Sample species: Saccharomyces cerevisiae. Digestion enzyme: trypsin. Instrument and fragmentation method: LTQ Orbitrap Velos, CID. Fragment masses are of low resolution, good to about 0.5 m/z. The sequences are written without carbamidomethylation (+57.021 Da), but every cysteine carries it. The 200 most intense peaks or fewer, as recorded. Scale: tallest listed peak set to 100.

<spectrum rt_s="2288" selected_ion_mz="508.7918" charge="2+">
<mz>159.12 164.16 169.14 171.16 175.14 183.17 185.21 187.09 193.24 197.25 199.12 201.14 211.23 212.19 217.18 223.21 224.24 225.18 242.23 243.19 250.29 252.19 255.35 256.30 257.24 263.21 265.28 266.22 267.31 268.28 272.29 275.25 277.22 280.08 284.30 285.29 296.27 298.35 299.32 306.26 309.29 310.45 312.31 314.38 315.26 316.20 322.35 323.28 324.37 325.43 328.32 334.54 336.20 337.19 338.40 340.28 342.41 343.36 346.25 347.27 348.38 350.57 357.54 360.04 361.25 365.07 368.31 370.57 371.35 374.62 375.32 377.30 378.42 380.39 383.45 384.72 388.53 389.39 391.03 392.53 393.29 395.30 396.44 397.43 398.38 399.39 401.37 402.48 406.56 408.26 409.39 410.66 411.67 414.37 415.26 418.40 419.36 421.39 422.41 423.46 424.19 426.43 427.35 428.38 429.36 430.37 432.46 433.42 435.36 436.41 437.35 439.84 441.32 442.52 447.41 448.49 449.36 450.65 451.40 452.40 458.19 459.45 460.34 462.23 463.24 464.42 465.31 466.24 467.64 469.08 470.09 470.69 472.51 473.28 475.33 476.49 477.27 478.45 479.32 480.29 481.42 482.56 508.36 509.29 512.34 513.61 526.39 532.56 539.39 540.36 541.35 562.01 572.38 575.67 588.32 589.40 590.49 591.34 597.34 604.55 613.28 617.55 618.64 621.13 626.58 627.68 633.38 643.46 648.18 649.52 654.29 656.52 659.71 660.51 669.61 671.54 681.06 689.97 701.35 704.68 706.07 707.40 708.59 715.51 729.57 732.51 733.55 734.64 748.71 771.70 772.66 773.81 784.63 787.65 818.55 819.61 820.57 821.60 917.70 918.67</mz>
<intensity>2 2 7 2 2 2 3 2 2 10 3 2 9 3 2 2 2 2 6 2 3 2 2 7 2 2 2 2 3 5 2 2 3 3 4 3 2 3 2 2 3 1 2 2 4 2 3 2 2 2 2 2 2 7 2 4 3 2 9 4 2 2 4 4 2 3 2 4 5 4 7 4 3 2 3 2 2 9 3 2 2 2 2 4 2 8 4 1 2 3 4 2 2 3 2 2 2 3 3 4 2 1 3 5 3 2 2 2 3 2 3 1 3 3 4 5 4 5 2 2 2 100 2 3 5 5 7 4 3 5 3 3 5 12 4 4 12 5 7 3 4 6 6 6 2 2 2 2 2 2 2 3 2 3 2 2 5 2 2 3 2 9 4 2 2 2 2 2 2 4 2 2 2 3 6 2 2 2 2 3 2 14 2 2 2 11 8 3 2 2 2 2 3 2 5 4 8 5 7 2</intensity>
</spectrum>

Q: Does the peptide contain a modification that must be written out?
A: Yes. Modification(s): a heavy SILAC label on K8.

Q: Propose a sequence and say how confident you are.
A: VPLYDIYK(+6.02), probability 98%

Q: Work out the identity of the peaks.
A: 197.25 b2 | 459.45 y7^2 | 473.28 b4 | 588.32 b5 | 707.40 y5 | 708.59 y5 M+1 | 820.57 y6 | 821.60 y6 M+1

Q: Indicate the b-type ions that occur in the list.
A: b2, b4 and b5.